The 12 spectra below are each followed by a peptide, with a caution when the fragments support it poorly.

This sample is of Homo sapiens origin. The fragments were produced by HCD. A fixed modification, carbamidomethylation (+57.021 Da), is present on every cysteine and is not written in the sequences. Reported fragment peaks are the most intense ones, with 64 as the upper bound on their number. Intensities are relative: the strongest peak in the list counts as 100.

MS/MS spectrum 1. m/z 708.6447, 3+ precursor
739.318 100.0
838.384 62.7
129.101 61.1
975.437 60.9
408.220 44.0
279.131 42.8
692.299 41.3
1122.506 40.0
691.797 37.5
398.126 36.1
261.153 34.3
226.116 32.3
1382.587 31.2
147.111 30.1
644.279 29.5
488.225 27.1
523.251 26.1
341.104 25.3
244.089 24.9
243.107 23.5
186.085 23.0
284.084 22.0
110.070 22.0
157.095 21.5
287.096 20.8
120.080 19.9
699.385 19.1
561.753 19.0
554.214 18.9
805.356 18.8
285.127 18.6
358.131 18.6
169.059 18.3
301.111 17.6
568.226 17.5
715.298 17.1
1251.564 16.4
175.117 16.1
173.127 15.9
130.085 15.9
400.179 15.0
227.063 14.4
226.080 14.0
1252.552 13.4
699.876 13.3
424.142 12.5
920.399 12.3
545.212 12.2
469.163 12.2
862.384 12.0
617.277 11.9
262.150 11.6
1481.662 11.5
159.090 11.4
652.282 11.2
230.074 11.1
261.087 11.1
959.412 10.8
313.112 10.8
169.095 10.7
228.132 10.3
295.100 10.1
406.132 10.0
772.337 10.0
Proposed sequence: VGQDN(deam)GAVMEFHVSEDFNK (about even, 55%); alternatively VGQDNGAVMEFHVSEDFNK selected as M+1 (about even, 40%); alternatively VGQ(deam)DNGAVMEFHVSEDFNK (less likely, 5%)
Explained peaks (first sequence): 110.070 (immonium H); 120.080 (immonium F); 129.101 (a2); 130.085 (y1-NH3); 147.111 (y1); 157.095 (b2); 186.085 (internal GQ); 228.132 (internal GAV); 244.089 (internal QD); 261.087 (internal ME); 261.153 (y2); 301.111 (internal GQD); 400.179 (b4); 408.220 (y3); 488.225 (y8++); 523.251 (y4); 545.212 (internal MEFH); 554.214 (b6-H2O); 561.753 (y9++); 617.277 (y10-H2O++); 652.282 (y5); 691.797 (y11++); 692.299 (y11++ iso1); 739.318 (y6); 805.356 (y14++); 838.384 (y7); 920.399 (y16++); 975.437 (y8); 1122.506 (y9); 1251.564 (y10); 1382.587 (y11); 1481.662 (y12)

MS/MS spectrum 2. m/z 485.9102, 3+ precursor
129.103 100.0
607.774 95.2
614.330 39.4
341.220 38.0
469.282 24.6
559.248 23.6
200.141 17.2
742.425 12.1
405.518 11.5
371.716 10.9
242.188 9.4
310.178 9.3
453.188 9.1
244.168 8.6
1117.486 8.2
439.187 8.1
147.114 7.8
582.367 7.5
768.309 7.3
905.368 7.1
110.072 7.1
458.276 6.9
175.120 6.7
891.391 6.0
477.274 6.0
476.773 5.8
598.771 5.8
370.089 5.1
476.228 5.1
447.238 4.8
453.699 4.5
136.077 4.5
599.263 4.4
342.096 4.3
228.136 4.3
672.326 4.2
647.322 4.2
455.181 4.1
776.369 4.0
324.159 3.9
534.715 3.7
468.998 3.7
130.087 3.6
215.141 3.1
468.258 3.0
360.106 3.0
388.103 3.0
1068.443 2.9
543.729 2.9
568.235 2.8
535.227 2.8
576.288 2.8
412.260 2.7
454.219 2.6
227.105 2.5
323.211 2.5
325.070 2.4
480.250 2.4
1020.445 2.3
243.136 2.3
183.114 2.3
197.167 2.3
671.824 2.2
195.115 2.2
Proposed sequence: LKPPEDEAEHYK (almost certain, 99%)
PTMs: none
Mass error: +3.2 ppm
Intensity explained: 53%
Explained peaks: 110.072 (immonium H); 129.103 (y1-H2O); 130.087 (y1-NH3); 136.077 (immonium Y); 147.114 (y1); 242.188 (b2); 310.178 (y2); 323.211 (internal KPP); 324.159 (y5++); 405.518 (y10+++); 439.187 (internal PPED); 447.238 (y3); 559.248 (y9++); 576.288 (y4); 598.771 (y10-H2O++); 599.263 (y10-NH3++); 607.774 (y10++); 647.322 (y5); 671.824 (y11++); 776.369 (y6); 891.391 (y7); 1117.486 (y9)

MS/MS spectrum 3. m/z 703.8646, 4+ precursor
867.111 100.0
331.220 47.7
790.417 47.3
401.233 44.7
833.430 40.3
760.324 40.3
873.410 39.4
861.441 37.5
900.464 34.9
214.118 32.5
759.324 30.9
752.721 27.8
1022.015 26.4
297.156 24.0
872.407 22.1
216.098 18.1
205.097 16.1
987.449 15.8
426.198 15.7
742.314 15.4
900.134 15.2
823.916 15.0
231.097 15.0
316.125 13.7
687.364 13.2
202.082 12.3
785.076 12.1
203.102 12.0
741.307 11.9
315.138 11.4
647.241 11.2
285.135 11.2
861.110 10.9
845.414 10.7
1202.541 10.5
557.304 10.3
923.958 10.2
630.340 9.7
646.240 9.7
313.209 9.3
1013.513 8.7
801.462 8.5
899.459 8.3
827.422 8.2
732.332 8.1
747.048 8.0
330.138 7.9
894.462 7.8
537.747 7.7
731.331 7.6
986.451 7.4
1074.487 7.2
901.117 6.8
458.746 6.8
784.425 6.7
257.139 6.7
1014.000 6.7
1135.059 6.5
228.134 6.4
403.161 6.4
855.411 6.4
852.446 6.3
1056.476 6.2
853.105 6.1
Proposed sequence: (carb)-AVTELGRPVAESWNSQKDILEDRR (almost certain, 99%)
PTMs: carbamylation on the N-terminus
Mass error: +1.0 ppm
Intensity explained: 58%
Explained peaks: 202.082 (internal NS); 203.102 (internal TE-CO); 214.118 (b2); 216.098 (internal SQ); 231.097 (internal TE); 297.156 (b3-H2O); 313.209 (y2-H2O); 330.138 (internal NSQ); 331.220 (y2); 401.233 (y6++); 403.161 (internal ESW); 426.198 (b4-H2O); 458.746 (y7++); 630.340 (y10++); 687.364 (y11++); 752.721 (y19+++); 784.425 (y6-NH3); 790.417 (y20+++); 801.462 (y6); 823.916 (y13++); 833.430 (y21+++); 867.111 (y22+++); 899.459 (y7-NH3); 900.134 (y23+++); 900.464 (y23+++ iso1); 923.958 (y15++); 1013.513 (y17-NH3++); 1022.015 (y17++)

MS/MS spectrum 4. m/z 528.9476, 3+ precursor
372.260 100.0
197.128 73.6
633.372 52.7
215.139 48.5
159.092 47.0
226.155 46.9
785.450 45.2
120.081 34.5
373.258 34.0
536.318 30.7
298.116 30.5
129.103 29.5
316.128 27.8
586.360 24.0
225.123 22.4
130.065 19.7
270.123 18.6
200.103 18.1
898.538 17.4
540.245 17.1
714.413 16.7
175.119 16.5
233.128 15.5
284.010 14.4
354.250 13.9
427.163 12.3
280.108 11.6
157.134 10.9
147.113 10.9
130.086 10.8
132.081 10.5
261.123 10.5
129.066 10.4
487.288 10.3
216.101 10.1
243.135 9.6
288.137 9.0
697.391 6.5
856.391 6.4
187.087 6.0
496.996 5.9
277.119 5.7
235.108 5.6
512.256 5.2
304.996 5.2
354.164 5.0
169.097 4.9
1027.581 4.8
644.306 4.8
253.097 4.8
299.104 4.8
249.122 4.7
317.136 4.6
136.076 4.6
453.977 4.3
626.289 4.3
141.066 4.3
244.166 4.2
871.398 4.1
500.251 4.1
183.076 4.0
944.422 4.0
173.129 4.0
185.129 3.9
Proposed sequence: ELEWEIAQVDPKK (almost certain, 99%)
PTMs: none
Mass error: +0.9 ppm
Intensity explained: 41%
Explained peaks: 129.103 (y1-H2O); 130.086 (y1-NH3); 147.113 (y1); 159.092 (immonium W); 215.139 (a2); 225.123 (b2-H2O); 243.135 (b2); 354.164 (b3-H2O); 354.250 (y3-H2O); 372.260 (y3); 487.288 (y4); 500.251 (internal WEIA); 540.245 (b4-H2O); 586.360 (y5); 697.391 (y6-NH3); 714.413 (y6); 785.450 (y7); 898.538 (y8); 1027.581 (y9)

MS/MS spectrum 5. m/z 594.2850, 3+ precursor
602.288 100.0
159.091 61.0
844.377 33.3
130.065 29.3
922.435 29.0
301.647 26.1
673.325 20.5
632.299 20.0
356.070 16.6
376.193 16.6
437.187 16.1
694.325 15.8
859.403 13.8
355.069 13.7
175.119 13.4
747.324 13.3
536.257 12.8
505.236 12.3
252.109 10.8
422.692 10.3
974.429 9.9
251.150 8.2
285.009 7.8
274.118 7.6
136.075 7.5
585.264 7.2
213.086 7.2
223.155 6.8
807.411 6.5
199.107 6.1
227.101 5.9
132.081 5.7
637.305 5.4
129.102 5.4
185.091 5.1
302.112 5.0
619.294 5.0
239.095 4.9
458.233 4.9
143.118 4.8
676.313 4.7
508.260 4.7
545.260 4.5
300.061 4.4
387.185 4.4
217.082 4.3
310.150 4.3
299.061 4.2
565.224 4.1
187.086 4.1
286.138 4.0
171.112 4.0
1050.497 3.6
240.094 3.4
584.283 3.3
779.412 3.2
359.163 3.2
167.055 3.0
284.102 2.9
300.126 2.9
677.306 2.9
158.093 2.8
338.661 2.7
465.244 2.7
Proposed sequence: HNGQVTGIDWAPESNR (almost certain, 99%)
PTMs: none
Mass error: +2.4 ppm
Intensity explained: 65%
Explained peaks: 143.118 (internal GI-CO); 158.093 (y1-NH3); 159.091 (immonium W); 171.112 (internal GI); 175.119 (y1); 199.107 (internal PE-CO); 217.082 (internal ES); 227.101 (internal PE); 252.109 (b2); 274.118 (internal DW-CO); 286.138 (internal GID); 301.647 (y5++); 302.112 (internal DW); 310.150 (b6-H2O++); 338.661 (b7-H2O++); 359.163 (y3-NH3); 376.193 (y3); 387.185 (internal TGID); 437.187 (b4); 505.236 (y4); 508.260 (a5); 536.257 (b5); 584.283 (y5-H2O); 585.264 (y5-NH3); 602.288 (y5); 619.294 (b6-H2O); 637.305 (b6); 673.325 (y6); 676.313 (b7-H2O); 694.325 (b7); 779.412 (a8); 807.411 (b8); 859.403 (y7); 922.435 (b9); 974.429 (y8)

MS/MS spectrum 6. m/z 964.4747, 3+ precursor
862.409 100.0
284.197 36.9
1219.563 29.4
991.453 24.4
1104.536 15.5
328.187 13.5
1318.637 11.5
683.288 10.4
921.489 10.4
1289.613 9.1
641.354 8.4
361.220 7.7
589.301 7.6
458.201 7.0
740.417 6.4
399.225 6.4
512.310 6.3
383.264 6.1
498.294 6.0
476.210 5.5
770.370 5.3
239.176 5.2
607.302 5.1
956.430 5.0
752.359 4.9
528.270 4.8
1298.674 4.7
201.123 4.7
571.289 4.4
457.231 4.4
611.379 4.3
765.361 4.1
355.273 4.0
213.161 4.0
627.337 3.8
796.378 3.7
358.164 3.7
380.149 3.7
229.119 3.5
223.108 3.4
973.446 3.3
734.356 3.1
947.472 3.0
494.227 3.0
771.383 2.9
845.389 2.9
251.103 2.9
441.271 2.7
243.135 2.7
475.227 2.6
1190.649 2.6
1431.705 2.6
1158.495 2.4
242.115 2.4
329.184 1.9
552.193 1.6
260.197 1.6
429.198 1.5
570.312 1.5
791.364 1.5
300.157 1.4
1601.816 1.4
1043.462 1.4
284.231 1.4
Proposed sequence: (ac)-NESSSQKYVPRAALVDLEPGTMDSVR (highly likely, 90%)
PTMs: acetylation on the N-terminus
Mass error: -3.7 ppm
Intensity explained: 60%
Explained peaks: 201.123 (internal DL-CO); 213.161 (internal LV); 229.119 (internal DL); 243.135 (internal LE); 284.197 (internal ALV); 328.187 (internal LVD); 358.164 (internal DLE); 361.220 (y3); 399.225 (internal ALVD); 441.271 (internal LVDL); 457.231 (internal VDLE); 765.361 (y7); 845.389 (y8-NH3); 862.409 (y8); 973.446 (y9-H2O); 991.453 (y9); 1104.536 (y10); 1219.563 (y11); 1318.637 (b11); 1431.705 (y13)

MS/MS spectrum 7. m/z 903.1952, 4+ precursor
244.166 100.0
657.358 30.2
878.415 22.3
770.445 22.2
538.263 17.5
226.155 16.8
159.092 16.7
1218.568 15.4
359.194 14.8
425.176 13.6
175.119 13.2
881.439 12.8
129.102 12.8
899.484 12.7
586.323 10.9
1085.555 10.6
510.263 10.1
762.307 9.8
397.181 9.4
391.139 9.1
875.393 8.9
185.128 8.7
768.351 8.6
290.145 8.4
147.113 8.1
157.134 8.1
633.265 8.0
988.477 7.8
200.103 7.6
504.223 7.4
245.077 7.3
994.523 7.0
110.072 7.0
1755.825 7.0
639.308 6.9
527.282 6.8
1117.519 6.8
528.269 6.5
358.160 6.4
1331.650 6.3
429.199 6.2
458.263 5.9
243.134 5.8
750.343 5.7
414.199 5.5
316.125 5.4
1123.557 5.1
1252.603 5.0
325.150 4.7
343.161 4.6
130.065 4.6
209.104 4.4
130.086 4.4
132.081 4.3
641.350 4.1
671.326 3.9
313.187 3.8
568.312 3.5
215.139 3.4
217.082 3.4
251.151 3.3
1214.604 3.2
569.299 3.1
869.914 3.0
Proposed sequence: WARRSQDLHCGACRALVDELEWEIAQVDPK selected as M+1 (highly likely, 90%)
PTMs: only the fixed ones
Intensity explained: 48%
Explained peaks: 110.072 (immonium H); 129.102 (y1-H2O); 130.086 (y1-NH3); 147.113 (y1); 159.092 (immonium W); 226.155 (y2-H2O); 244.166 (y2); 313.187 (internal IAQ); 343.161 (internal QVD); 358.160 (internal DEL); 359.194 (y3); 414.199 (internal AQVD); 458.263 (y4); 568.312 (y5-H2O); 569.299 (y5-NH3); 586.323 (y5); 657.358 (b5); 770.445 (y7); 899.484 (y8); 1085.555 (y9); 1214.604 (y10)

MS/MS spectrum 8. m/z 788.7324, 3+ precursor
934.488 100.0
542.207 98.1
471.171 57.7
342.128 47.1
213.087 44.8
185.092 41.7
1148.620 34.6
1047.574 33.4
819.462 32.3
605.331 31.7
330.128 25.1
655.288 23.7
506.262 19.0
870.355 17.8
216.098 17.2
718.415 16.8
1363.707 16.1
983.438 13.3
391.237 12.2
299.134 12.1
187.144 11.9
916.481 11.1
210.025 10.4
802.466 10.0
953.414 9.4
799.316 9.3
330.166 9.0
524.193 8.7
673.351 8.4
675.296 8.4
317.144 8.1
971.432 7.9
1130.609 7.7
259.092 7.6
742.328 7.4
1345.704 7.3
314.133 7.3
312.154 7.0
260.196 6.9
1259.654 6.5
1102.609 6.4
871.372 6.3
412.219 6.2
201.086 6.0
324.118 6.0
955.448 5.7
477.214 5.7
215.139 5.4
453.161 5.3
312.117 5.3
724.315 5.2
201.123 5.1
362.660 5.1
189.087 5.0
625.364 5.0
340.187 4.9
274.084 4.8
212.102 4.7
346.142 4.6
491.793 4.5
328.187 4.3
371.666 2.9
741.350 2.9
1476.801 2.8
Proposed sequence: QSRDAEEAISQTIDTIVDMIK selected as M+1 (highly likely, 90%)
PTMs: none
Intensity explained: 52%
Explained peaks: 187.144 (internal TI-CO); 201.086 (internal AE); 201.123 (internal IS); 215.139 (internal TI); 216.098 (b2); 259.092 (internal EE); 260.196 (y2); 299.134 (internal SQT-H2O); 312.117 (internal AEE-H2O); 312.154 (internal TID-H2O); 317.144 (internal SQT); 328.187 (internal IVD); 330.128 (internal AEE); 330.166 (internal TID); 346.142 (internal VDM); 391.237 (y3); 506.262 (y4); 605.331 (y5); 673.351 (y12-H2O++); 718.415 (y6); 799.316 (b7-NH3); 819.462 (y7); 870.355 (b8-NH3); 916.481 (y8-H2O); 934.488 (y8); 983.438 (b9-NH3); 1047.574 (y9); 1130.609 (y10-H2O); 1148.620 (y10); 1259.654 (y11-NH3); 1345.704 (y12-H2O); 1363.707 (y12); 1476.801 (y13)

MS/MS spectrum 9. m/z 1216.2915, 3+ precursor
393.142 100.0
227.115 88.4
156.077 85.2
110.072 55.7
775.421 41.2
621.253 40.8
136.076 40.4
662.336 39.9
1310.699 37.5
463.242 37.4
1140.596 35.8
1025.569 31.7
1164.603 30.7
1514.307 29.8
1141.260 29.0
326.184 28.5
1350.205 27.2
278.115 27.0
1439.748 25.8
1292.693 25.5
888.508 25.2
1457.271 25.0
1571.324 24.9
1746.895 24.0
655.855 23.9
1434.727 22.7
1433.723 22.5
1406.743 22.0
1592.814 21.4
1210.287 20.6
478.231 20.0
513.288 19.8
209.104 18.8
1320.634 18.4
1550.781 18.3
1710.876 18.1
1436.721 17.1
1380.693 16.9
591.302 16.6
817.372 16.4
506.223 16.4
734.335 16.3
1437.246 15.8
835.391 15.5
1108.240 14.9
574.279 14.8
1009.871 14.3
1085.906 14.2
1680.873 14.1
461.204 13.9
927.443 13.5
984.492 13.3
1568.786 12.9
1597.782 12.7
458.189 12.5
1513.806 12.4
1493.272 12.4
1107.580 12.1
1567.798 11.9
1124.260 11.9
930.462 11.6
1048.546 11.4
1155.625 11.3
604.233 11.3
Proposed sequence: YNDIDLTIDKEIYEQLLQEGIDHLLAQHVAH (almost certain, 99%)
PTMs: none
Mass error: +5.8 ppm
Intensity explained: 84%
Explained peaks: 110.072 (immonium H); 136.076 (immonium Y); 156.077 (y1); 209.104 (y2-H2O); 227.115 (y2); 278.115 (b2); 326.184 (y3); 393.142 (b3); 458.189 (internal NDID); 463.242 (y4); 478.231 (a4); 506.223 (b4); 513.288 (y9++); 574.279 (y5-NH3); 591.302 (y5); 604.233 (b5-NH3); 621.253 (b5); 655.855 (y12++); 662.336 (y6); 734.335 (b6); 775.421 (y7); 817.372 (b7-H2O); 835.391 (b7); 888.508 (y8); 927.443 (b15++); 930.462 (b8-H2O); 1025.569 (y9); 1107.580 (y19++); 1140.596 (y10); 1210.287 (prec-H2O+++); 1292.693 (y22++); 1310.699 (y12); 1320.634 (b11); 1350.205 (y23++); 1406.743 (y24++); 1433.723 (b12); 1434.727 (b12 iso1); 1436.721 (b24++); 1439.748 (y13); 1457.271 (y25++); 1493.272 (b25++); 1513.806 (y26++); 1514.307 (y26++ iso1); 1550.781 (y14-NH3); 1567.798 (y14); 1571.324 (y27++); 1592.814 (b27++); 1680.873 (y15); 1710.876 (b29++)

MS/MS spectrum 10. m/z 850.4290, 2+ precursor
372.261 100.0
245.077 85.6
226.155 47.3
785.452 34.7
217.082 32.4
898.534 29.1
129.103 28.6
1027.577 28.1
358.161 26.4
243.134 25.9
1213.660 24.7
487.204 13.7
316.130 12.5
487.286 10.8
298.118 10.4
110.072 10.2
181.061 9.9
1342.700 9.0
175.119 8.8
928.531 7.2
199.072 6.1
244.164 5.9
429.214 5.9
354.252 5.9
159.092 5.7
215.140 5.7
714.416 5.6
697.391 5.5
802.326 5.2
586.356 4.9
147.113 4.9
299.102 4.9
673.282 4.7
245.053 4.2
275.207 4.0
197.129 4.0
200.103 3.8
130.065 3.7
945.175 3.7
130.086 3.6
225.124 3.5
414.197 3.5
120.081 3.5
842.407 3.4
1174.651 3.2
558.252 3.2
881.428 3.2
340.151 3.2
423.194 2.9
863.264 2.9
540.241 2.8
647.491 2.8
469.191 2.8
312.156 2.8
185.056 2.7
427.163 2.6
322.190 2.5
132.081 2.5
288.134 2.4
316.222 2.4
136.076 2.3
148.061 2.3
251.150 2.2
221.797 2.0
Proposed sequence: DELEWEIAQVDPKK (almost certain, 99%)
PTMs: none
Mass error: -1.8 ppm
Intensity explained: 84%
Explained peaks: 129.103 (y1-H2O); 130.086 (y1-NH3); 147.113 (y1); 159.092 (immonium W); 200.103 (internal AQ); 215.140 (internal EL-CO); 217.082 (a2); 225.124 (internal EL-H2O); 226.155 (internal PK); 243.134 (internal EL); 245.077 (b2); 275.207 (y2); 288.134 (internal EW-CO); 298.118 (internal EW-H2O); 312.156 (internal VDP); 316.130 (internal EW); 340.151 (b3-H2O); 354.252 (y3-H2O); 358.161 (b3); 372.261 (y3); 414.197 (internal AQVD); 429.214 (internal LEW); 469.191 (b4-H2O); 487.204 (b4); 487.286 (y4); 558.252 (internal ELEW); 586.356 (y5); 673.282 (b5); 697.391 (y6-NH3); 714.416 (y6); 785.452 (y7); 802.326 (b6); 898.534 (y8); 1027.577 (y9); 1213.660 (y10); 1342.700 (y11)

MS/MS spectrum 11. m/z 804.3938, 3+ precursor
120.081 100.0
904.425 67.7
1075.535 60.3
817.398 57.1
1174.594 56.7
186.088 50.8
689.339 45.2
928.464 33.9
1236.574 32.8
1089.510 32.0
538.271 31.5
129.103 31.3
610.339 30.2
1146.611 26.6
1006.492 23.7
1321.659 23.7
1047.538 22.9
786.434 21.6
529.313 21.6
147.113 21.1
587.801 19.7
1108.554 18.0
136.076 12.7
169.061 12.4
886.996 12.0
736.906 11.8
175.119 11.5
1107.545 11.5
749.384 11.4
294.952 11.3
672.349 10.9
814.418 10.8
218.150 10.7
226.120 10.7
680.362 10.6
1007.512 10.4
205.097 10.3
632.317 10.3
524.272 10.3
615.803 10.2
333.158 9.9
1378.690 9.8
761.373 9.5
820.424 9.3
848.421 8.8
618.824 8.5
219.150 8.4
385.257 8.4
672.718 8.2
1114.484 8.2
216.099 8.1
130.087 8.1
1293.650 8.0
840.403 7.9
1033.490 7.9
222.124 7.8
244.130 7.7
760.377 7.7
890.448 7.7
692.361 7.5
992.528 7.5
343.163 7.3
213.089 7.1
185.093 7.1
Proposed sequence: GQIFRPDNFVFGQSGAGNNWAK selected as M+1 (highly likely, 90%)
PTMs: none
Intensity explained: 67%
Explained peaks: 120.081 (immonium F); 129.103 (y1-H2O); 130.087 (y1-NH3); 147.113 (y1); 169.061 (b2-NH3); 185.093 (internal PD-CO); 186.088 (b2); 205.097 (internal FG); 213.089 (internal PD); 216.099 (internal QS); 218.150 (y2); 333.158 (internal FGQ); 538.271 (b9++); 587.801 (b10++); 632.317 (y5); 689.339 (y6); 760.377 (y7); 814.418 (b7); 817.398 (y8); 904.425 (y9); 928.464 (b8); 1047.538 (a9); 1075.535 (b9); 1089.510 (y11); 1146.611 (a10); 1174.594 (b10); 1236.574 (y12); 1321.659 (b11); 1378.690 (b12)

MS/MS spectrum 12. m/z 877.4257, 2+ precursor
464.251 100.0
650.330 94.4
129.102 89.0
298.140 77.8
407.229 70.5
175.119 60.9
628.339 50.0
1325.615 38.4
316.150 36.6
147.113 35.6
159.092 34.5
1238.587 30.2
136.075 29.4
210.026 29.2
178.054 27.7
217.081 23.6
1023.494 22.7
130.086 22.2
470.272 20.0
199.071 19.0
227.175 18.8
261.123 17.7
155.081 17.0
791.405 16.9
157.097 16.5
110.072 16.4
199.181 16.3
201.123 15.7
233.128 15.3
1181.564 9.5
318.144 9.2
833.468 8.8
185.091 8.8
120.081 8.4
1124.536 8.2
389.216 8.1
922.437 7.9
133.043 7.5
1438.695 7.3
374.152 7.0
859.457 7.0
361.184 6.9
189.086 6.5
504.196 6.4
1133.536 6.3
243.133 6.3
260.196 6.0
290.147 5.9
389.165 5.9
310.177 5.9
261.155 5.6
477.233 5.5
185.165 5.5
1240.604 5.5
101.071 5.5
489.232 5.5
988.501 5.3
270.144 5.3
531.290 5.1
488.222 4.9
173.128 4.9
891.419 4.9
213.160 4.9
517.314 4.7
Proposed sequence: N(deam)TVLSGGTTMYPGIADR (almost certain, 99%)
PTMs: deamidation on N1
Mass error: +0.9 ppm
Intensity explained: 37%
Explained peaks: 136.075 (immonium Y); 175.119 (y1); 189.086 (a2); 199.071 (b2-H2O); 217.081 (b2); 290.147 (y2); 298.140 (b3-H2O); 316.150 (b3); 318.144 (internal YPG); 361.184 (y3); 531.290 (y5); 628.339 (y6); 791.405 (y7); 922.437 (y8); 1023.494 (y9); 1124.536 (y10); 1181.564 (y11); 1238.587 (y12); 1325.615 (y13); 1438.695 (y14)